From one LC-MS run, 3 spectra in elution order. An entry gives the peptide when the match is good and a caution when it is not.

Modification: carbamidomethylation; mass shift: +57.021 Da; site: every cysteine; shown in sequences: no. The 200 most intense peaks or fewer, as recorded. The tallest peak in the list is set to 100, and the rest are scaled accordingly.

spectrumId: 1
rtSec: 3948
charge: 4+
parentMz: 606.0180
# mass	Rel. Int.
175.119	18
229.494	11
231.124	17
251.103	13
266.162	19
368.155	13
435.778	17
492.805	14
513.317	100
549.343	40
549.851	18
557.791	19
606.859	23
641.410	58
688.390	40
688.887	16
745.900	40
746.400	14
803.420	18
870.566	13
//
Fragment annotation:
175.119 → y1 +R
513.317 → y4 +PIQ
641.410 → y5 +K
870.566 → y7 +TK
435.778 → y7(2+)
492.805 → y8(2+) +N
549.343 → y9(2+) +L
688.390 → y11(2+) +YD
745.900 → y12(2+) +D
803.420 → y13(2+) +D
266.162 → b2 +KH
688.887 → y11(2+) 13C
746.400 → y12(2+) 13C
Call: KHS[Phospho]S[Phospho]DTDDYDLNTKKPIQR - fair or KHS[Phospho]SDT[Phospho]DDYDLNTKKPIQR - speculative or KHSS[Phospho]DT[Phospho]DDYDLNTKKPIQR - speculative
Localization is not certain.

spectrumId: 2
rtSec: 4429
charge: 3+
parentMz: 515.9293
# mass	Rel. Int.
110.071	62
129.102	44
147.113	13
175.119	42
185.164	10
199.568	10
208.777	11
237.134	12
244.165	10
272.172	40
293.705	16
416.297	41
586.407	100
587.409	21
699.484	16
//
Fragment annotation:
175.119 → y1 +R
416.297 → y3 +IK
586.407 → y5 +GI
293.705 → y5(2+)
699.484 → y6 +L
587.409 → y5 13C
Call: KM[Oxidation]S[Phospho]ESSTLGIIKR - speculative or KM[Oxidation]SES[Phospho]STLGIIKR - speculative or KM[Oxidation]SESS[Phospho]TLGIIKR - speculative or KM[Oxidation]SESST[Phospho]LGIIKR - speculative
Localization is not certain.

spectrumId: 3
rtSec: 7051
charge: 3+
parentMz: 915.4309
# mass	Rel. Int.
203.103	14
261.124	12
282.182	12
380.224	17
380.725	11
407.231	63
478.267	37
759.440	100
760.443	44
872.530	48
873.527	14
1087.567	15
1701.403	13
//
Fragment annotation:
407.231 → y3 +PYK
478.267 → y4 +A
759.440 → y7 +PAI
380.224 → y7(2+)
872.530 → y8 +L
203.103 → a2
261.124 → internal PY
282.182 → internal LPA
380.725 → y7(2+) 13C
760.443 → y7 13C
873.527 → y8 13C
Call: ETSSS[Phospho]PVQSNRDEEFVLPAIAPYK - speculative or ETSS[Phospho]SPVQSNRDEEFVLPAIAPYK - speculative or ETS[Phospho]SSPVQSNRDEEFVLPAIAPYK - speculative or ETSSSPVQS[Phospho]NRDEEFVLPAIAPYK - speculative
Localization is not certain.

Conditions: Species: Caenorhabditis elegans. Peptides were generated by digestion with trypsin. MS2 spectra: HCD, acquired on Q Exactive HF.